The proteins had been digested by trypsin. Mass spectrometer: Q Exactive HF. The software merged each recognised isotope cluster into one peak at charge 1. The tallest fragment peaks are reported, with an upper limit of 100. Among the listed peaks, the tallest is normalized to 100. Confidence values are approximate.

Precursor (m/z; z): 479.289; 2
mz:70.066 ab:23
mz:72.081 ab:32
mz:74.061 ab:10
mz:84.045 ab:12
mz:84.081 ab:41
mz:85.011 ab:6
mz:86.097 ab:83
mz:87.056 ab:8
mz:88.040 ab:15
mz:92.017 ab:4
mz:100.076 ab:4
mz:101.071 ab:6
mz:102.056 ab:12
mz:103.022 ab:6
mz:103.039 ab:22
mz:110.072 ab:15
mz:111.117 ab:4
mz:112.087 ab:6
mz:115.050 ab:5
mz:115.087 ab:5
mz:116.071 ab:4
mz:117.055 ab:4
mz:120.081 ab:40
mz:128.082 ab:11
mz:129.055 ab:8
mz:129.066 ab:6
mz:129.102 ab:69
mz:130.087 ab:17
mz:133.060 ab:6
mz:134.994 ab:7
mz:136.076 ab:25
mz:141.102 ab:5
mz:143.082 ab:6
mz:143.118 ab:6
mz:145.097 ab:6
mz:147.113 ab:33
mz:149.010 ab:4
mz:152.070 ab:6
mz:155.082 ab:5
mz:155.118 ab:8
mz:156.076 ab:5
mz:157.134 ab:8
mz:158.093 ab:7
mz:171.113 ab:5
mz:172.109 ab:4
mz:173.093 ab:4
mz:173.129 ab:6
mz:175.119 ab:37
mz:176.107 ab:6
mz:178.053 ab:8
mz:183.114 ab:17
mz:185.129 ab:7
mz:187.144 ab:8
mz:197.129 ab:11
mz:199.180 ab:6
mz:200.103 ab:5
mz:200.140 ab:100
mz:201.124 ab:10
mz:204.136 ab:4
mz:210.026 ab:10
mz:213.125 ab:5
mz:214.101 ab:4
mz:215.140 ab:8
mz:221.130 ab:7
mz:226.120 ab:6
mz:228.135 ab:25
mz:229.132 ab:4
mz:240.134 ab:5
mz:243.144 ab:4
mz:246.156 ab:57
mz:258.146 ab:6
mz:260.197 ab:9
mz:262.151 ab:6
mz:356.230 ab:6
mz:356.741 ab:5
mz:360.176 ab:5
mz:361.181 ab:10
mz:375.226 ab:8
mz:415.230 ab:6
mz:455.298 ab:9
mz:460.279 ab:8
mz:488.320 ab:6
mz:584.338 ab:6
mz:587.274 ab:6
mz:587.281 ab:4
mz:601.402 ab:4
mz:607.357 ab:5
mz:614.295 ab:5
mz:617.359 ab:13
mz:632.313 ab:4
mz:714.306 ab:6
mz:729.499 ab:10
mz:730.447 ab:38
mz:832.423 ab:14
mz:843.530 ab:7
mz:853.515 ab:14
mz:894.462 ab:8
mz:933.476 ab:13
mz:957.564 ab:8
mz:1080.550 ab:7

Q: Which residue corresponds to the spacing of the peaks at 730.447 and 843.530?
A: Observed 113.083, residue mass 113.084, matched to leucine or isoleucine (L/I).

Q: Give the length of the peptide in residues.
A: Its length is 8 residues.

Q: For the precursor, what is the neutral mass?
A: Subtract 1.00728 from the m/z and multiply the result by 2: 956.563 Da.

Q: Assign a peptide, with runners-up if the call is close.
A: NILNKVEK (prob. 98%)

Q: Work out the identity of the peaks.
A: y(1) (147.113) | y(3) (375.226) | y(5) (617.359) | y(6) (730.447) | y(7) (843.530) | b(2) (228.135) | y(1)-18 (129.102) | y(1)-17 (130.087) | y(2)-18 (258.146) | a(1) (87.056) | a(2) (200.140) | int. LNK (356.230) | int. LNKV (455.298) | V immonium (72.081) | E-18 immonium (84.045) | K-17 immonium (84.081) | L/I immonium (86.097) | E immonium (102.056)

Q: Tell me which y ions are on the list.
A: y1, y3, y5, y6 and y7.

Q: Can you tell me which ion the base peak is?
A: That peak, m/z 200.140, is a(2): the first 2 residues (NI), charge 1+, minus CO.